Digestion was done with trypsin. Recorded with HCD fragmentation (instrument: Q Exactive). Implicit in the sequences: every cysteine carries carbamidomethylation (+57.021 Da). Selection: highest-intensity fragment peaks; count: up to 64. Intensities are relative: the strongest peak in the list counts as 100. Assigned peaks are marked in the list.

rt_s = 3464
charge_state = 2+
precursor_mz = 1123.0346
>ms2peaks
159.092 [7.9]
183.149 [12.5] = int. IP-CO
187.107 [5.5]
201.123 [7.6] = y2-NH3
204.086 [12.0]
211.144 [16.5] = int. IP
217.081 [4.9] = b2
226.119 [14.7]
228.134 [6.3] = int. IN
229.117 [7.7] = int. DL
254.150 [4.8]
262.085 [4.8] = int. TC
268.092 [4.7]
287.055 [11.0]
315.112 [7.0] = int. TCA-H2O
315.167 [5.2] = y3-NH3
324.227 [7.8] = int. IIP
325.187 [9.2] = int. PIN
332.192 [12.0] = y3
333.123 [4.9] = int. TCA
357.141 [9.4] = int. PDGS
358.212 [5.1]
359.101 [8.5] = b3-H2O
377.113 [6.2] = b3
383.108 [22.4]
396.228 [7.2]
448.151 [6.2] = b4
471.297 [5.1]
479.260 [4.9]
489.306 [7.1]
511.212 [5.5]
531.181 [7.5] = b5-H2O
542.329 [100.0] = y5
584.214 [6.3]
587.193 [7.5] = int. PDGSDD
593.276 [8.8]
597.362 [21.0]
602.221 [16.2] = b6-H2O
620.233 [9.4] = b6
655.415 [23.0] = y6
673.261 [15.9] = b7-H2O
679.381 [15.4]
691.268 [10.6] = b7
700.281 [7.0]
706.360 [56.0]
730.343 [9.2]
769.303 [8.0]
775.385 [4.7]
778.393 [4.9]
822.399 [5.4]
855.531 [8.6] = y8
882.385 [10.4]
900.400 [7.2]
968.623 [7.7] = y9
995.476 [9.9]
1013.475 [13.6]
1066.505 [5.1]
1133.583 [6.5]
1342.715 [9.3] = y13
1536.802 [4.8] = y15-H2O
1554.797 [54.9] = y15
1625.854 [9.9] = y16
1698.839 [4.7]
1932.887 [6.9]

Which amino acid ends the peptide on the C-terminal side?
Lysine, symbol K.

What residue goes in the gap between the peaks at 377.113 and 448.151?
Observed 71.038, residue mass 71.037, matched to alanine (A).

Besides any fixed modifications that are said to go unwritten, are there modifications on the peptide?
No modifications to list.

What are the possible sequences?
DTCATAAPDGSDDLSIIPINAK, probability 99%

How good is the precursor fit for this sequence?
Against the calculated m/z of 1123.0363, the error is -1.5 ppm.